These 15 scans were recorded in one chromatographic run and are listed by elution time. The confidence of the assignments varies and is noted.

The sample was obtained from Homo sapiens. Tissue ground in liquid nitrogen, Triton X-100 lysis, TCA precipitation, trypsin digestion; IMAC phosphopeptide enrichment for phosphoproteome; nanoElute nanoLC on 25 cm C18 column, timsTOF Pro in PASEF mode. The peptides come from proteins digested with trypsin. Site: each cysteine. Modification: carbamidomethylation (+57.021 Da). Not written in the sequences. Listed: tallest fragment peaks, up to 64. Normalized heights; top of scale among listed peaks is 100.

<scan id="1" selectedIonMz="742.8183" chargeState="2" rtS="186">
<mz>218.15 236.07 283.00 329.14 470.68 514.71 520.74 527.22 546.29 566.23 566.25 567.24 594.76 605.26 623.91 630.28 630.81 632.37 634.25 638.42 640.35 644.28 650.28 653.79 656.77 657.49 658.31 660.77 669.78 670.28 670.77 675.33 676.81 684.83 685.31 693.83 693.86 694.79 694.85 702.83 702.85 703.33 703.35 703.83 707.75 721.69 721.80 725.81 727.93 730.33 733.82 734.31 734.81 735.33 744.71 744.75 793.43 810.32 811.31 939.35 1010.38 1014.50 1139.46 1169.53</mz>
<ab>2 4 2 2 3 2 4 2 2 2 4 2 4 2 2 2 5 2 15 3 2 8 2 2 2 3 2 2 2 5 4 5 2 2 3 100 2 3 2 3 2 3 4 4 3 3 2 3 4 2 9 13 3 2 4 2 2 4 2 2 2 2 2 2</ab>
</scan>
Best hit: KRNS[Phospho]EDEAQEAK (confident, 99%)
Precursor error: -5.6 ppm
Precursor neutral mass: 1483.622 Da
Fragment annotation: y(2)+ 218.15, b(9)-H3PO4++ 520.74, y(5)+ 546.29, b(4)+ 566.25, b(10)++ 634.25, y(6)-NH3+ 658.31, b(11)-H2O++ 660.77, b(11)++ 669.78, y(6)+ 675.33, prec-H3PO4++ 693.83, prec-H2O++ 733.82, prec-NH3++ 734.31, b(6)+ 810.32, b(7)+ 939.35, b(8)+ 1010.38, b(10)-H3PO4+ 1169.53

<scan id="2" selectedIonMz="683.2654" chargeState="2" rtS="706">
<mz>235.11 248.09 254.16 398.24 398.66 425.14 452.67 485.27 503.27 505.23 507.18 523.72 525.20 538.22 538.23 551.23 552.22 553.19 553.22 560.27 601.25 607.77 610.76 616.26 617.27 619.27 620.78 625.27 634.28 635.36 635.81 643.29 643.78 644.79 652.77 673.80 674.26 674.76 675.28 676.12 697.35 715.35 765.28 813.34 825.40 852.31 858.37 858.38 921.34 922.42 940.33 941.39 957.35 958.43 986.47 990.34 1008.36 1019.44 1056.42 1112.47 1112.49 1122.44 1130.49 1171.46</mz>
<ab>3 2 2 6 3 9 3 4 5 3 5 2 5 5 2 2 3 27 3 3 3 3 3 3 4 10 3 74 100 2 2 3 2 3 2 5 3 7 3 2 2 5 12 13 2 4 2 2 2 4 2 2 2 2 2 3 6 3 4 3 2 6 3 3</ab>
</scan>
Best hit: HGDDQPDSS[Phospho]SLK (tentative, 50%); or HGDDQPDSSS[Phospho]LK (tentative, 45%)
Same sequence; the site is what is uncertain.
Precursor neutral mass: 1364.516 Da
Fragment annotation for the first candidate: y(7)-NH3++ 398.66, b(4)+ 425.14, y(5)-H3PO4+ 503.27, a(5)+ 525.20, b(5)+ 553.19, y(5)+ 601.25, prec-H3PO4++ 634.28, prec-H2O++ 674.26, prec-NH3++ 674.76, y(7)-H3PO4+ 715.35, b(7)+ 765.28, y(7)+ 813.34, b(8)+ 852.31, b(9)-H3PO4+ 921.34, y(8)+ 941.39, y(9)-H3PO4+ 958.43, b(10)-H3PO4+ 1008.36, y(9)+ 1056.42, y(11)-H3PO4+ 1130.49, y(10)+ 1171.46

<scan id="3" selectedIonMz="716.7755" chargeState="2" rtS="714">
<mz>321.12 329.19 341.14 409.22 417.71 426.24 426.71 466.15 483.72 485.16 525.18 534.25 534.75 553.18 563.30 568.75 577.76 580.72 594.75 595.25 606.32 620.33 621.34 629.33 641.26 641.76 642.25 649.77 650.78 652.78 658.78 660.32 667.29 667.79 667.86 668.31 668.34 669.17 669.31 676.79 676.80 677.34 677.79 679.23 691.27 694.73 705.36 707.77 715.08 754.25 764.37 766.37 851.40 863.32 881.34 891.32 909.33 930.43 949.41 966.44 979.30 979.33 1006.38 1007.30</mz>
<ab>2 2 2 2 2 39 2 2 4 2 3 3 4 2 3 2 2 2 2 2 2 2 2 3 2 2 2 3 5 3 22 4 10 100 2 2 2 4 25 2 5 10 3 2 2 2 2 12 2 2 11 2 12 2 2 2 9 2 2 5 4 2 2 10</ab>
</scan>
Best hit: [Gln->pyro-Glu]-QSS[Phospho]TDSSGGHPGPR (tentative, 40%); or [Gln->pyro-Glu]-QS[Phospho]STDSSGGHPGPR (tentative, 40%); or [Gln->pyro-Glu]-QSST[Phospho]DSSGGHPGPR (doubtful, 20%)
Same sequence; the site is what is uncertain.
Precursor neutral mass: 1431.536 Da
Fragment annotation for the first candidate: y(3)+ 329.19, y(4)-NH3+ 409.22, y(4)+ 426.24, y(10)++ 483.72, y(5)+ 563.30, y(12)-H3PO4++ 568.75, y(6)+ 620.33, y(7)-NH3+ 660.32, prec-H3PO4++ 667.79, b(6)+ 669.17, y(7)+ 677.34, prec-H2O++ 707.77, y(8)+ 764.37, y(9)+ 851.40, b(10)-H3PO4+ 909.33, y(10)-NH3+ 949.41, y(10)+ 966.44, b(11)-H3PO4+ 1006.38, b(10)+ 1007.30

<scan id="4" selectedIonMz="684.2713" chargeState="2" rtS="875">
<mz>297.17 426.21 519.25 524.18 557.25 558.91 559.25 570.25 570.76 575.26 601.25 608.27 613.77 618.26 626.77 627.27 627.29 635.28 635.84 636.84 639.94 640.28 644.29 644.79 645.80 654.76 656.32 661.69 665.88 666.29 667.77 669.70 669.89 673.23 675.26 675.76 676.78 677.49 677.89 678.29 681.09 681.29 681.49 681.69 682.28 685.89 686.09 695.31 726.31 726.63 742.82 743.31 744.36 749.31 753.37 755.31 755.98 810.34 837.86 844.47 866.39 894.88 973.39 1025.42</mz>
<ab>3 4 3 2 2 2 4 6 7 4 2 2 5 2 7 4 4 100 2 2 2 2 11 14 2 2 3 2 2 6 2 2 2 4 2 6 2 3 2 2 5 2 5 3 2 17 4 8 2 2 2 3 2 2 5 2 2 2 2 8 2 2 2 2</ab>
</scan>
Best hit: RAS[Phospho]YDYNQDR (fairly confident, 90%)
Precursor error: -1.7 ppm
Precursor neutral mass: 1366.528 Da
Fragment annotation: b(3)-H3PO4+ 297.17, b(5)-H3PO4+ 575.26, prec-H3PO4++ 635.28, b(5)+ 673.23, prec-H2O++ 675.26, prec-NH3++ 675.76, y(5)-NH3+ 678.29, y(5)+ 695.31, y(6)+ 810.34, y(7)+ 973.39

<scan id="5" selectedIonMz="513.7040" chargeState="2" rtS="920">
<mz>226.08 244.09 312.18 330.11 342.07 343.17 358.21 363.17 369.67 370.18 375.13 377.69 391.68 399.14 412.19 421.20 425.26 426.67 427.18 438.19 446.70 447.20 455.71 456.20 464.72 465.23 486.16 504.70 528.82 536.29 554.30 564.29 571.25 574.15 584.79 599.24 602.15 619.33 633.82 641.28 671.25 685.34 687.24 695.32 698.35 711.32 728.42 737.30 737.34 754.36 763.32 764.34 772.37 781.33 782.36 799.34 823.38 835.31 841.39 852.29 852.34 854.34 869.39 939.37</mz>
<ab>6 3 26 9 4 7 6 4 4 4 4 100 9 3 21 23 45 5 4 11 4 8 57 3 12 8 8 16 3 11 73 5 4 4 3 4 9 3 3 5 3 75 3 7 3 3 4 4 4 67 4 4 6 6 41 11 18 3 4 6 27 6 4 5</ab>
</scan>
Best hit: SSS[Phospho]MELHR (confident, 99%)
Precursor error: -6.5 ppm
Precursor neutral mass: 1025.393 Da
Fragment annotation: b(3)-H3PO4+ 244.09, y(2)+ 312.18, b(3)+ 342.07, y(5)++ 343.17, b(4)-H3PO4+ 375.13, y(6)-H3PO4++ 377.69, y(7)-H3PO4++ 421.20, y(3)+ 425.26, y(6)++ 426.67, prec-H3PO4++ 464.72, prec-H2O++ 504.70, y(4)-H2O+ 536.29, y(4)+ 554.30, a(5)+ 574.15, b(5)+ 602.15, y(5)+ 685.34, y(6)-H3PO4+ 754.36, y(6)-NH3+ 835.31, y(7)-H3PO4+ 841.39, b(7)+ 852.29, y(6)+ 852.34, y(7)+ 939.37

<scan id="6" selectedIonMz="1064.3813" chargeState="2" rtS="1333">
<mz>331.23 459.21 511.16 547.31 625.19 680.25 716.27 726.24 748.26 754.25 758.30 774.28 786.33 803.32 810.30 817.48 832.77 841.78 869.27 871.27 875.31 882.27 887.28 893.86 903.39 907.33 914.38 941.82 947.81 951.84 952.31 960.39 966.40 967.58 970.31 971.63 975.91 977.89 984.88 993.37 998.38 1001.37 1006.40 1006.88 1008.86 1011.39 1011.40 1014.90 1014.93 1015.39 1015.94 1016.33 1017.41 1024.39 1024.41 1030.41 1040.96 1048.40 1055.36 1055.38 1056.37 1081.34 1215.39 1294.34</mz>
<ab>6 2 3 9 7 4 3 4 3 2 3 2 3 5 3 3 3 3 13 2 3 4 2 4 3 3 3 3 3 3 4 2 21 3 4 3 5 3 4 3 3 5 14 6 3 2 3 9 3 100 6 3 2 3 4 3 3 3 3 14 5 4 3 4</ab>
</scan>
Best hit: GRES[Phospho]DEDTEDAS[Phospho]ETDLAK (leaning, 80%); or GRES[Phospho]DEDTEDASET[Phospho]DLAK (doubtful, 5%); or something unlisted (doubtful, 15%)
Same sequence; the site is what is uncertain.
Precursor neutral mass: 2126.748 Da
Fragment annotation for the first candidate: y(3)+ 331.23, internal ETDL 459.21, y(5)+ 547.31, b(5)+ 625.19, b(6)+ 754.25, b(14)-H2O++ 832.77, b(7)+ 869.27, y(8)+ 914.38, b(8)-H2O+ 952.31, b(8)+ 970.31, b(9)-H3PO4+ 1001.37, y(9)-H2O+ 1011.40, prec-H3PO4++ 1015.39, prec-H2O++ 1055.38, b(9)-H2O+ 1081.34

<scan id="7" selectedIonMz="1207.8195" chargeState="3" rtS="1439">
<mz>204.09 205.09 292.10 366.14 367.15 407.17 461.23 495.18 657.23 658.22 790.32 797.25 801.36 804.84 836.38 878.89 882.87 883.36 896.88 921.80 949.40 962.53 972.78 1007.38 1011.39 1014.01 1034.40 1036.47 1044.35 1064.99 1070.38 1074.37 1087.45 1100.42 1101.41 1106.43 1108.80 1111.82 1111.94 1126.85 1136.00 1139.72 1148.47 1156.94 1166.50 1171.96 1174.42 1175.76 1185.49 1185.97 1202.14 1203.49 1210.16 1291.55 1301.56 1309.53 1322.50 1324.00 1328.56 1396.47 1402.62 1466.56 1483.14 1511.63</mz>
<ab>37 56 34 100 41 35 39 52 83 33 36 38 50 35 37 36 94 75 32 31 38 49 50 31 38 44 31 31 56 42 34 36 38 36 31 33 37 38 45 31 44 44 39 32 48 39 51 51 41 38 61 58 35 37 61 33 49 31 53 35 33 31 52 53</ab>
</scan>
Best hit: KEGGGDSSASS[Phospho]PTEEEQEQGEIGACSDEGTAQEGK (doubtful, 25%); or KEGGGDSS[Phospho]ASSPTEEEQEQGEIGACSDEGTAQEGK (doubtful, 10%); or KEGGGDSSAS[Phospho]SPTEEEQEQGEIGACSDEGTAQEGK (doubtful, 10%); or KEGGGDS[Phospho]SASSPTEEEQEQGEIGACSDEGTAQEGK (doubtful, 10%); or something unlisted (tentative, 45%)
Same sequence; the site is what is uncertain.
Precursor neutral mass: 3620.437 Da
Fragment annotation for the first candidate: y(4)+ 461.23, y(16)++ 804.84, b(19)++ 1007.38, b(21)++ 1100.42, b(22)++ 1156.94, prec-NH3+++ 1202.14, y(13)+ 1309.53, b(28)++ 1466.56

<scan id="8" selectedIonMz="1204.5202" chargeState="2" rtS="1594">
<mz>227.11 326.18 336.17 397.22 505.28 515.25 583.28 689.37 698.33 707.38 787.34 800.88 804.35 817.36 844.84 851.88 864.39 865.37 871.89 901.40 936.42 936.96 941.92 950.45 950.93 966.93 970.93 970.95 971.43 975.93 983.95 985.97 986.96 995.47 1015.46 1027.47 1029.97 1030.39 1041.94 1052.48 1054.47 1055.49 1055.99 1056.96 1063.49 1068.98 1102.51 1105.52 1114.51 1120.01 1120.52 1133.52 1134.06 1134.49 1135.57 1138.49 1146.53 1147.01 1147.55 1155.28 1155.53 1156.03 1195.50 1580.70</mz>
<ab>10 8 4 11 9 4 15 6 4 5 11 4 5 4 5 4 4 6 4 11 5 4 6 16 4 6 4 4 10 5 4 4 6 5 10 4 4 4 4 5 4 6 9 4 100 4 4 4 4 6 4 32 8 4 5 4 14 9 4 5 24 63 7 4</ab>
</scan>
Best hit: TT[Phospho]PPPGRPPAPSSEEEDGEAVAH (leaning, 65%); or T[Phospho]TPPPGRPPAPSSEEEDGEAVAH (doubtful, 25%)
Same sequence; the site is what is uncertain.
Precursor neutral mass: 2407.026 Da
Fragment annotation for the first candidate: y(2)+ 227.11, y(3)+ 326.18, y(4)+ 397.22, internal PPPGR 505.28, y(6)+ 583.28, b(7)-H3PO4+ 689.37, b(7)+ 787.34, b(17)-H3PO4++ 864.39, b(20)++ 1041.94, b(10)+ 1052.48, y(21)-H2O++ 1054.47, y(21)++ 1063.49, prec-H3PO4++ 1155.53, prec-H3PO4++ 13C 1156.03, prec-H2O++ 1195.50

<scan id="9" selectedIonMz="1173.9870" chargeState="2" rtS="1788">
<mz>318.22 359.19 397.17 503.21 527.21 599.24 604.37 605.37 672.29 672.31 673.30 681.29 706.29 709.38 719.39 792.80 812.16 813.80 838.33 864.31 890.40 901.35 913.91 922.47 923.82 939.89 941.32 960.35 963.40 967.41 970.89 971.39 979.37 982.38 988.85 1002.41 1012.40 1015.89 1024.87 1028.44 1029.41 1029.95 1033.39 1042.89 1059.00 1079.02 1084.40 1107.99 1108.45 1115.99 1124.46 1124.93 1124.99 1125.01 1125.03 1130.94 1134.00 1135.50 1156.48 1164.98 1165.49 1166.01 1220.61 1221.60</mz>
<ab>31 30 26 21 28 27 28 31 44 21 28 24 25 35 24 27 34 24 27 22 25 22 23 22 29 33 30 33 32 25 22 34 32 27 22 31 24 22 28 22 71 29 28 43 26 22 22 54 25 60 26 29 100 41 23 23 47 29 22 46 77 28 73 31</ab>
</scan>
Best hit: EYIEHCNT[Phospho]PTTDSDSSIAVK (fairly confident, 90%)
Precursor error: -5.5 ppm
Precursor neutral mass: 2345.959 Da
Fragment annotation: internal SSIA 359.19, y(6)+ 604.37, b(5)+ 672.31, y(7)+ 719.39, y(17)++ 971.39, b(18)-H3PO4++ 1002.41, b(17)++ 1015.89, b(8)-H3PO4+ 1029.41, b(18)-NH3++ 1042.89, prec-H3PO4++ 1125.01, prec-H2O++ 1164.98, prec-NH3++ 1165.49, y(12)+ 1220.61

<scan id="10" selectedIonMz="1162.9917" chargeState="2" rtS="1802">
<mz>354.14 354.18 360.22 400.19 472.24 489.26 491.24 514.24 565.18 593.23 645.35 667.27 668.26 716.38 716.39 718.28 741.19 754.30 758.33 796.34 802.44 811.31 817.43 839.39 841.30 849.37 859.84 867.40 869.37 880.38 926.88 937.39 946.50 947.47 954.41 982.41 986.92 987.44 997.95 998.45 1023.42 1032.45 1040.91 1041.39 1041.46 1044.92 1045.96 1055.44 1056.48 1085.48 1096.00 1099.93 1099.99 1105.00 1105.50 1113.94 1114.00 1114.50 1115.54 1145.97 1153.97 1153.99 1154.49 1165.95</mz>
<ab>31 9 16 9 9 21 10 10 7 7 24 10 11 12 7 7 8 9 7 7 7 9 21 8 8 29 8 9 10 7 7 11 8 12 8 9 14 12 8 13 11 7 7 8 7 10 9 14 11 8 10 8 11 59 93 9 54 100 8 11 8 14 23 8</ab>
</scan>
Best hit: SEHPESSLSS[Phospho]EEETAGVENVK (fairly confident, 90%); or SEHPESSLS[Phospho]SEEETAGVENVK (doubtful, 5%)
Same sequence; the site is what is uncertain.
Precursor error: -0.2 ppm
Precursor neutral mass: 2323.969 Da
Fragment annotation for the first candidate: b(3)+ 354.14, y(3)+ 360.22, y(4)-NH3+ 472.24, y(4)+ 489.26, y(6)+ 645.35, b(6)+ 667.27, y(7)+ 716.39, b(7)+ 754.30, y(8)+ 817.43, a(8)+ 839.39, b(8)-H2O+ 849.37, b(8)+ 867.40, y(9)+ 946.50, b(9)+ 954.41, y(19)-H2O++ 1045.96, prec-H3PO4++ 1114.00, prec-H3PO4++ 13C 1114.50, prec-H2O++ 1153.99, prec-NH3++ 1154.49

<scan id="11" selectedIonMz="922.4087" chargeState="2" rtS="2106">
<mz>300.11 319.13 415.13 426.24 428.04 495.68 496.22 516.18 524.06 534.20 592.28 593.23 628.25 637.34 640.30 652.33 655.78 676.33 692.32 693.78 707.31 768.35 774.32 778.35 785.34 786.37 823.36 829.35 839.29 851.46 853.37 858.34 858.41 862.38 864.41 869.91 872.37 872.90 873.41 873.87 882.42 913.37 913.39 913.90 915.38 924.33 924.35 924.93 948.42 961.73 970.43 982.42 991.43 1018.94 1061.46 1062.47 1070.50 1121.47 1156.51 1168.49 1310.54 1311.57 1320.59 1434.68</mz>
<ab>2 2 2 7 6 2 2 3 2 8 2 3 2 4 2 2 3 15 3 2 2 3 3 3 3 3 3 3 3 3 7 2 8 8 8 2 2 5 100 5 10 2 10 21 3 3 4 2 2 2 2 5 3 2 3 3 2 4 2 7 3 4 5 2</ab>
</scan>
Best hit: RS[Phospho]SLSLEEADSEVEGR (tentative, 50%); or RSS[Phospho]LSLEEADSEVEGR (doubtful, 35%)
Same sequence; the site is what is uncertain.
Precursor neutral mass: 1842.803 Da
Fragment annotation for the first candidate: b(4)-H3PO4+ 426.24, y(9)++ 496.22, b(5)-H2O+ 593.23, b(11)++ 628.25, y(6)+ 676.33, b(6)-NH3+ 707.31, y(7)-NH3+ 774.32, b(15)-H3PO4++ 786.37, b(7)+ 853.37, y(8)+ 862.38, prec-H3PO4++ 873.41, prec-H2O++ 913.39, prec-NH3++ 913.90, b(8)+ 982.42, y(9)+ 991.43, b(10)-H3PO4+ 1070.50, b(10)+ 1168.49, y(12)+ 1320.59

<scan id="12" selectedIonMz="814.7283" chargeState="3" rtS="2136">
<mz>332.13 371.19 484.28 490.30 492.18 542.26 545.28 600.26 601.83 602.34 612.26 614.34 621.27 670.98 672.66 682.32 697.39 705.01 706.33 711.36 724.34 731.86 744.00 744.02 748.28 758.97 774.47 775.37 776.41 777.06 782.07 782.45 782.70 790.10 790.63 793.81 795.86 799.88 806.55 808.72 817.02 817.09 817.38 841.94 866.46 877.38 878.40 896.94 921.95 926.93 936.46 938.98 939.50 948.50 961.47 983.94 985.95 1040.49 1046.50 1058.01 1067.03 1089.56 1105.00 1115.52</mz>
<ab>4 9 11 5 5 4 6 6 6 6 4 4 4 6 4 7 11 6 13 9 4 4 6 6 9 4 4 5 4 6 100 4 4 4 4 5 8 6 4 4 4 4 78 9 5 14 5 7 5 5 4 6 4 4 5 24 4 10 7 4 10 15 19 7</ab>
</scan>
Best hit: VLDAS[Phospho]GHHETLIGEEQRPVFK (fairly confident, 90%)
Precursor error: -4.5 ppm
Precursor neutral mass: 2441.163 Da
Fragment annotation: y(4)+ 490.30, y(9)++ 545.28, y(10)++ 601.83, y(10)++ 13C 602.34, y(19)+++ 744.02, y(6)+ 774.47, prec-H3PO4+++ 782.07, prec-H2O+++ 808.72, y(14)++ 841.94, y(16)++ 938.98, y(18)++ 1058.01, y(9)+ 1089.56, y(19)++ 1115.52

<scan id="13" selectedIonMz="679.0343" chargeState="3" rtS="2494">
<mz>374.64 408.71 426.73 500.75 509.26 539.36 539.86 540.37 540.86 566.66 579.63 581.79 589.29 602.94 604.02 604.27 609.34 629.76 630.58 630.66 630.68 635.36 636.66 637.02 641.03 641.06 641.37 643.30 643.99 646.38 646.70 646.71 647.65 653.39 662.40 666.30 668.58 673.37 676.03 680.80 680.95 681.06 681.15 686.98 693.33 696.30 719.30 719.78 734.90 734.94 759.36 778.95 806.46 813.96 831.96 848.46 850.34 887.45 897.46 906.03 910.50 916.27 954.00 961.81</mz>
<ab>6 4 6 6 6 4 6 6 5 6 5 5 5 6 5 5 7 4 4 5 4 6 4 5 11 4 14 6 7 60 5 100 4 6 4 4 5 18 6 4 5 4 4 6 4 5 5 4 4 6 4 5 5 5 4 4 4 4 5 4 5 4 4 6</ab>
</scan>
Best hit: KIS[Phospho]ASEFDRPLRPIVVK (leaning, 75%); or KISAS[Phospho]EFDRPLRPIVVK (doubtful, 10%)
Same sequence; the site is what is uncertain.
Precursor neutral mass: 2034.081 Da
Fragment annotation for the first candidate: y(9)++ 539.36, prec-H3PO4+++ 646.38, prec-H3PO4+++ 13C 646.71, prec-NH3+++ 673.37, b(6)+ 696.30, y(12)++ 734.94, y(14)++ 813.96, y(15)-H3PO4++ 848.46, y(15)++ 897.46, y(16)++ 954.00

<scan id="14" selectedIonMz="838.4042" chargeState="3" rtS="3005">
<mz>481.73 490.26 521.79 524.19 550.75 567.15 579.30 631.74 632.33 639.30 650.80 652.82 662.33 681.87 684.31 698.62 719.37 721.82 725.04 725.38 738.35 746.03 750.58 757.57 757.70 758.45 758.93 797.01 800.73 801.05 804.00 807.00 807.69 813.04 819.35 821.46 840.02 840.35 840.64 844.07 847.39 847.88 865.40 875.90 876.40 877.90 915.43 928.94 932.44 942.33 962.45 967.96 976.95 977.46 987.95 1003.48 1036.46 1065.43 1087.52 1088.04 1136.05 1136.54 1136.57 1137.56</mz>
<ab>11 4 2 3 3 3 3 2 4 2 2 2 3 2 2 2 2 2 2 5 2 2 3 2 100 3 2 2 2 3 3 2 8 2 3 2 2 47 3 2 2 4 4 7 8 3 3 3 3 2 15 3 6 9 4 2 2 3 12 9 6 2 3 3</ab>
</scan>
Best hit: ELPPAAAIGATSLVAAPHSSSSS[Phospho]PSK (tentative, 40%); or ELPPAAAIGATSLVAAPHSSSS[Phospho]SPSK (doubtful, 10%); or ELPPAAAIGATSLVAAPHSSS[Phospho]SSPSK (doubtful, 10%); or ELPPAAAIGATSLVAAPHSS[Phospho]SSSPSK (doubtful, 10%); or something unlisted (doubtful, 30%)
Same sequence; the site is what is uncertain.
Precursor neutral mass: 2512.191 Da
Fragment annotation for the first candidate: b(5)-H2O+ 490.26, b(7)-H2O+ 632.33, y(24)+++ 757.70, y(17)++ 847.39, y(18)++ 875.90, y(18)++ 13C 876.40, y(19)++ 932.44, y(20)++ 967.96, y(21)++ 1003.48, y(23)++ 1087.52, y(24)++ 1136.05

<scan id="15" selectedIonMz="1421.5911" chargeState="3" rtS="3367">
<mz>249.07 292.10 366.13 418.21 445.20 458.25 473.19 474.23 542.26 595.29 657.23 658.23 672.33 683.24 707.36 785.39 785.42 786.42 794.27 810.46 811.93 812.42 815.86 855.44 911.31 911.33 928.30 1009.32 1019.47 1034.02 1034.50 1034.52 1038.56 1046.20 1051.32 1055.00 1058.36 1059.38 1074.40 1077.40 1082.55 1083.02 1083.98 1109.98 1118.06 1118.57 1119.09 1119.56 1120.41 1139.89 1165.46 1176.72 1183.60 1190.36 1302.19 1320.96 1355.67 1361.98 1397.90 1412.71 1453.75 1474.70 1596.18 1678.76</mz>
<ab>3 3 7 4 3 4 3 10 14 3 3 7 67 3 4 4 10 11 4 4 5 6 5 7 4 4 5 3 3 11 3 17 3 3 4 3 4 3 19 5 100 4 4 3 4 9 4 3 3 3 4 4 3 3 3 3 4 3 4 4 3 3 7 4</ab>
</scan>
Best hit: DCFPYNNYPDS[Phospho]DDDTEAPPPYSPIGDDVQLLPTPSDR (leaning, 65%); or DCFPYNNYPDSDDDT[Phospho]EAPPPYSPIGDDVQLLPTPSDR (doubtful, 20%)
Same sequence; the site is what is uncertain.
Precursor neutral mass: 4261.751 Da
Fragment annotation for the first candidate: y(4)+ 474.23, internal PPPYS 542.26, y(6)+ 672.33, b(5)+ 683.24, y(7)+ 785.42, y(15)++ 811.93, y(16)++ 855.44, b(7)+ 911.33, y(19)++ 1034.02, y(19)++ 13C 1034.52, b(8)+ 1074.40, y(20)++ 1082.55, y(21)++ 1118.06, y(21)++ 13C 1118.57, y(12)+ 1355.67, y(13)+ 1412.71